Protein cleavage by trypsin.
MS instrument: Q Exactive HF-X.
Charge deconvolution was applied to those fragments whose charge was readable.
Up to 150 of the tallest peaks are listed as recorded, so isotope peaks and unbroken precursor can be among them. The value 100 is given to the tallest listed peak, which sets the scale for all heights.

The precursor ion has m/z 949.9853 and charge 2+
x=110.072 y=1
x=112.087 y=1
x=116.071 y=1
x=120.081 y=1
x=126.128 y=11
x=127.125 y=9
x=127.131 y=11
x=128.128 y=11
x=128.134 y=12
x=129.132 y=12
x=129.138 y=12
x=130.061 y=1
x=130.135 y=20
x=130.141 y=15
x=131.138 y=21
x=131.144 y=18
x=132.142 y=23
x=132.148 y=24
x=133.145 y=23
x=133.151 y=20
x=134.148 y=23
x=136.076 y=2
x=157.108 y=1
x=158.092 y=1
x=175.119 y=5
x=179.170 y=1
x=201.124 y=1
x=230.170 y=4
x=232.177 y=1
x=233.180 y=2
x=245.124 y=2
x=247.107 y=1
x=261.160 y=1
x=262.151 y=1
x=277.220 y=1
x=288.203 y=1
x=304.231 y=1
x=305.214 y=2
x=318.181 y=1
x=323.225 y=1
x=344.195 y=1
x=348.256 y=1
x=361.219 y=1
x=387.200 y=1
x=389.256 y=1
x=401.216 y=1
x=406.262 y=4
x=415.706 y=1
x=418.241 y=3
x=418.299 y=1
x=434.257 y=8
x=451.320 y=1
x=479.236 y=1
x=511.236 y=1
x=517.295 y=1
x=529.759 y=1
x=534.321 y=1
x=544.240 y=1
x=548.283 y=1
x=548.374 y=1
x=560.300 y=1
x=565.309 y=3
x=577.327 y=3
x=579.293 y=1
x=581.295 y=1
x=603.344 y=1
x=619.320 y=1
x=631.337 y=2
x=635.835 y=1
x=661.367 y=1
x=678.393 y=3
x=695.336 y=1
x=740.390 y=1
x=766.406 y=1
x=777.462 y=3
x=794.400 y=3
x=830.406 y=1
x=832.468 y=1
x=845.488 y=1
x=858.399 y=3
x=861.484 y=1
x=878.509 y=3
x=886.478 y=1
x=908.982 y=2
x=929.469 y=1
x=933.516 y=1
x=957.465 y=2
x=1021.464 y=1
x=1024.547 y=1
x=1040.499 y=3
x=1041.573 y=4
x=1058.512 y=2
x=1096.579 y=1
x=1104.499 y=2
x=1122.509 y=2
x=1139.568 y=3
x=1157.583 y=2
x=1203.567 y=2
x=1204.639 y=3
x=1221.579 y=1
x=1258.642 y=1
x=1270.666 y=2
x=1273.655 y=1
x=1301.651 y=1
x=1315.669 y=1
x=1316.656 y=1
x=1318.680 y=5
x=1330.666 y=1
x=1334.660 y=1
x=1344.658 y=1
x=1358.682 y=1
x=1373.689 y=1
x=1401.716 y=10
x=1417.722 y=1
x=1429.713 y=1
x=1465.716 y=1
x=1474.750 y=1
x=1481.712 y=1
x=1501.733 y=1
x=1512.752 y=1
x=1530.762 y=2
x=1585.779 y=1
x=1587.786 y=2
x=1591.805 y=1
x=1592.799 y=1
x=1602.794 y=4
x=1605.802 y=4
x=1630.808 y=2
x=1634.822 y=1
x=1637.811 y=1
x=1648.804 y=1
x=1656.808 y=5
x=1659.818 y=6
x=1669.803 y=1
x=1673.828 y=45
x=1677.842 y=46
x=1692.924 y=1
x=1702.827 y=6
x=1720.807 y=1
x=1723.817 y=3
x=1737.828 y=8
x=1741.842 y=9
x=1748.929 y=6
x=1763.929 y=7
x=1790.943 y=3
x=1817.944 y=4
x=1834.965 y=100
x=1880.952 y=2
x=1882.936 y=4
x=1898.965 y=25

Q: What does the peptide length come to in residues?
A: The peptide has 13 residues.

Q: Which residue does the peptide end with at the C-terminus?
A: Arginine, R.

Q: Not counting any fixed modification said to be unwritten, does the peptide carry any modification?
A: Yes. To report: a TMTpro tag on the N-terminus and oxidation on M2.

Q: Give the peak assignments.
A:
175.12	y1 +R
262.15	y2 +S
361.22	y3 +V
418.24	y4 +G
565.31	y5 +F
678.39	y6 +L
777.46	y7 +V
878.51	y8 +T
1041.57	y9 +Y
1204.64	y10 +Y
1318.68	y11 +N
1465.72	y12 +M[Oxidation]
434.26	b1 +[TMTpro]-E
581.30	b2 +M[Oxidation]
695.34	b3 +N
858.40	b4 +Y
1021.46	b5 +Y
1122.51	b6 +T
1221.58	b7 +V
1334.66	b8 +L
1637.81	b11 +FGV
157.11	y1-H2O
158.09	y1-NH3
245.12	y2-NH3
344.20	y3-NH3
401.22	y4-NH3
548.28	y5-NH3
661.37	y6-NH3
861.48	y8-NH3
1024.55	y9-NH3
1301.65	y11-NH3
1401.72	y12-CH4SO
517.30	b2-CH4SO
631.34	b3-CH4SO
794.40	b4-CH4SO
957.47	b5-CH4SO
1058.51	b6-CH4SO
1104.50	b6-H2O
1157.58	b7-CH4SO
1203.57	b7-H2O
1270.67	b8-CH4SO
1316.66	b8-H2O
1474.75	b10-CH4SO
406.26	a1
830.41	a4
1898.97	parent
112.09	imm. R-NH3
120.08	imm. F
136.08	imm. Y
305.21	cleaved tag
126.13	tag reporter
127.13	tag reporter
127.13	tag reporter
128.13	tag reporter
128.13	tag reporter
129.13	tag reporter
129.14	tag reporter
130.14	tag reporter
130.14	tag reporter
131.14	tag reporter
131.14	tag reporter
132.14	tag reporter
132.15	tag reporter
133.15	tag reporter
133.15	tag reporter
134.15	tag reporter

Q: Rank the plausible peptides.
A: [TMTpro]-EM[Oxidation]NYYTVLFGVSR
Confidence: secure, 99%

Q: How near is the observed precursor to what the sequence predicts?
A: With a calculated m/z of 949.9857, the error comes to -0.4 ppm.

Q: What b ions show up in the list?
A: b1, b2, b3, b4, b5, b6, b7, b8 and b11.

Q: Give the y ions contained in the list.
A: y1, y2, y3, y4, y5, y6, y7, y8, y9, y10, y11 and y12.